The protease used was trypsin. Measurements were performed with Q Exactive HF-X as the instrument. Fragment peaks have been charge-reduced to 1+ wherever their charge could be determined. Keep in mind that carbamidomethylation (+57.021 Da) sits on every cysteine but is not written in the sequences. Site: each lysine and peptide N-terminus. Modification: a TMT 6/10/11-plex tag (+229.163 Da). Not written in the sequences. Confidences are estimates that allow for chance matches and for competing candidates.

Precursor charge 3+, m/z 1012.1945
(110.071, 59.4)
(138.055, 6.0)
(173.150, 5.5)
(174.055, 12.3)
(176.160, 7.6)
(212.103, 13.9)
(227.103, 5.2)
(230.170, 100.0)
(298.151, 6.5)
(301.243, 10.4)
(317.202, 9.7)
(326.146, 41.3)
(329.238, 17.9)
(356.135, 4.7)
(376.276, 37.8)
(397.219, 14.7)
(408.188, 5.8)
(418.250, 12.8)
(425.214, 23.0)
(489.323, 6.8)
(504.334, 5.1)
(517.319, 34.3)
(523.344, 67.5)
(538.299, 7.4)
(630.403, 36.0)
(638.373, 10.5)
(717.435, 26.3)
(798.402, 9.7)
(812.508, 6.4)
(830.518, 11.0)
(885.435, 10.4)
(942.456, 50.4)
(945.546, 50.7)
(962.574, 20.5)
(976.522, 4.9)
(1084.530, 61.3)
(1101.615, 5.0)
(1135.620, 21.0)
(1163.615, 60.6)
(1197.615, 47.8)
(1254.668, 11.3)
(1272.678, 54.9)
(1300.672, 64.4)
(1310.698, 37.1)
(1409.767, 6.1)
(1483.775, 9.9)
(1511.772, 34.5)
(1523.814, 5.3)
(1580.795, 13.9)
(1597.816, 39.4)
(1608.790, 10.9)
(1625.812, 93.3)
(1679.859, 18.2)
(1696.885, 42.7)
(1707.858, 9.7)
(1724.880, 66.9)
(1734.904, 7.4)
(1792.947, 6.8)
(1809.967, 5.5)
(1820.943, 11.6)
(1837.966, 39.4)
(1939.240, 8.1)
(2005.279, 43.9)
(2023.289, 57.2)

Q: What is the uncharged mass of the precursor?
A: Neutral mass = 3 × (m/z − 1.00728) = 3033.562 Da.

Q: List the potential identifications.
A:
  STVLSLDW[Dioxidation]HPNNVLLAAGSCDFK (confidence 0.90)

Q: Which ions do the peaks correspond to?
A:
immonium H	110.071
int(PN)	212.103
cleaved tag	230.170
b1	317.202
int(PNN)	326.146
int(W[Dioxidation]H)	356.135
y1	376.276
b2	418.250
int(PNNV)	425.214
a3	489.323
b3	517.319
y2	523.344
int(PNNVL)	538.299
b4	630.403
y3	638.373
b5	717.435
y4	798.402
b6-H2O	812.508
b6	830.518
y5	885.435
y6	942.456
b7	945.546
y8	1084.530
a8	1135.620
b8	1163.615
y9	1197.615
a9	1272.678
b9	1300.672
y10	1310.698
y11	1409.767
a11	1483.775
b11	1511.772
y12	1523.814
a12	1597.816
b12-NH3	1608.790
b12	1625.812
a13	1696.885
b13-NH3	1707.858
b13	1724.880
y14	1734.904
a14	1809.967
b14-NH3	1820.943
b14	1837.966

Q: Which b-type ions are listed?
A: b1, b2, b3, b4, b5, b6, b7, b8, b9, b11, b12, b13 and b14.

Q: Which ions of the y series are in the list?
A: y1, y2, y3, y4, y5, y6, y8, y9, y10, y11, y12 and y14.

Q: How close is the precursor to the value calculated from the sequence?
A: The error is -0.6 ppm relative to the theoretical m/z of 1012.1951.